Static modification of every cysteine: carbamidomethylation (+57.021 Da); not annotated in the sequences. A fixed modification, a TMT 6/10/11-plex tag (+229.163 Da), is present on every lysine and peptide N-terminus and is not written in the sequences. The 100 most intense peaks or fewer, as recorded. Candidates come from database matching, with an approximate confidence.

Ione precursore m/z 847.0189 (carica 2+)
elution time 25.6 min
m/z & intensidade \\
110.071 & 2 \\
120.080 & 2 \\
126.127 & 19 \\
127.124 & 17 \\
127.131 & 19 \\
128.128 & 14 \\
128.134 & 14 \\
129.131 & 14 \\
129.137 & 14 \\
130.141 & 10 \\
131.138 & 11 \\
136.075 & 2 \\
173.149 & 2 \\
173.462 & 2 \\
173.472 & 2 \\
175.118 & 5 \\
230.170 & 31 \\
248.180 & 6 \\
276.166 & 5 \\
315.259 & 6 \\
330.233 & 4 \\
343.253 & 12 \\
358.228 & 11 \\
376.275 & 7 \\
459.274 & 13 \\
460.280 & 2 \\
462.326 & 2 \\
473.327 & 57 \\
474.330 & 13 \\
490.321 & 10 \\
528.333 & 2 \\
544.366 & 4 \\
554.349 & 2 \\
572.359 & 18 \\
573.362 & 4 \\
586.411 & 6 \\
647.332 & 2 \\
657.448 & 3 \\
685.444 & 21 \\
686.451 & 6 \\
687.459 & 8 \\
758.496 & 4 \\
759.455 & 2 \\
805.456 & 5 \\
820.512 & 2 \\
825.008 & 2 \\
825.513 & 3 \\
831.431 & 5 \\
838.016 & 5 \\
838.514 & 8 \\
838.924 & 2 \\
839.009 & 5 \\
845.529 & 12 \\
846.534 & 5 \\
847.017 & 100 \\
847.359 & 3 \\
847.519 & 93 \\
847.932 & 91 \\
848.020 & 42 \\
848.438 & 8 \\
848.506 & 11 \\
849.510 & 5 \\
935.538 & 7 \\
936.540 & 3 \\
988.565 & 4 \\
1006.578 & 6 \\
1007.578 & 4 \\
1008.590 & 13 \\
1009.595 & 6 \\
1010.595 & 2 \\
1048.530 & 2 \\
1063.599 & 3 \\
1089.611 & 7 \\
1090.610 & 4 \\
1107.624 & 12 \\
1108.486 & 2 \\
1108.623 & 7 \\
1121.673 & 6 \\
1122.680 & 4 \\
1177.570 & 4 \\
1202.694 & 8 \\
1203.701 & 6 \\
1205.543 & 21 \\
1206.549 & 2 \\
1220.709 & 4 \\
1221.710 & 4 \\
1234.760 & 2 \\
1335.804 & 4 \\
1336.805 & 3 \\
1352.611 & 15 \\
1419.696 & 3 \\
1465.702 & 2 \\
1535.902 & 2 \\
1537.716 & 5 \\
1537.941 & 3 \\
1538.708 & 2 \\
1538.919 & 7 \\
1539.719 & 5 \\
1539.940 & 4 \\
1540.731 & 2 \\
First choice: QTLLYSATLPK (confident)
Modified residues: only the fixed ones | Molecular formula: C73[13C]8H135N15[15N]2O21 | Calculated mass: 1692.0228 Da | Precursor mass error: +0.3 ppm | Matched intensity: 70% | Backbone bonds with an ion: 9 of 10 | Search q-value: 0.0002 | Protein match: ATP-dependent RNA helicase (CTHT_0033080, G0S5I5) | Protein's organism: Chaetomium thermophilum | Neutral mass: 1692.023 Da | Order taken from the database: Y5-S6
Fragment ions: 376.275 = y1+ +K, 473.327 = y2+ +P, 586.411 = y3+ +L, 687.459 = y4+ +T, 758.496 = y5+ +A, 1008.590 = y7+ +YS, 1121.673 = y8+ +L, 1234.760 = y9+ +L, 1335.804 = y10+ +T, 358.228 = b1+ +Q, 459.274 = b2+ +T, 572.359 = b3+ +L, 685.444 = b4+ +L, 935.538 = b6+ +YS, 1006.578 = b7+ +A, 1107.624 = b8+ +T, 1220.709 = b9+ +L, 554.349 = b3-H2O+, 988.565 = b7-H2O+, 1089.611 = b8-H2O+, 1202.694 = b9-H2O+, 330.233 = a1+, 544.366 = a3+, 657.448 = a4+, 838.016 = precursor-H2O++, 847.017 = precursor++, 136.075 = immonium Y, 230.170 = cleaved tag, 126.127 = reporter, 127.124 = reporter, 127.131 = reporter, 128.128 = reporter, 128.134 = reporter, 129.131 = reporter, 129.137 = reporter, 130.141 = reporter, 131.138 = reporter, 460.280 = b2+ iso1, 474.330 = y2+ iso1, 573.362 = b3+ iso1, 686.451 = b4+ iso1, 838.514 = precursor-H2O++ iso1, 839.009 = precursor-H2O++ iso2, 847.519 = precursor++ iso1, 848.020 = precursor++ iso2, 936.540 = b6+ iso1, 1007.578 = b7+ iso1, 1009.595 = y7+ iso1, 1010.595 = y7+ iso2, 1090.610 = b8-H2O+ iso1, 1108.623 = b8+ iso1, 1122.680 = y8+ iso1, 1203.701 = b9-H2O+ iso1, 1221.710 = b9+ iso1, 1336.805 = y10+ iso1
Probable second peptide in the scan: IFPTACEELETR, charge 2, m/z 847.94; its peaks: 175.118 = y1+, 276.166 = y2+, 490.321 = b2+, 647.332 = y5+, 759.455 = b5+, 1048.530 = b7+, 1108.486 = y9+, 1177.570 = b8+, 1205.543 = y10+, 1352.611 = y11+, 1419.696 = b10+

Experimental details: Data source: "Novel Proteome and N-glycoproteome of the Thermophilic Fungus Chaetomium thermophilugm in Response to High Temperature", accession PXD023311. Taxonomy: Thermochaetoides thermophila. Conditions of this sample: strain: CGMCC 3.17990; material: mycelium; medium: CCM medium; time: 3 days growth; temperature: 30, 50 and 55 °C mixed in one TMT set; fraction: 9. Cleavage enzyme: trypsin. These are HCD spectra acquired on Q Exactive Plus.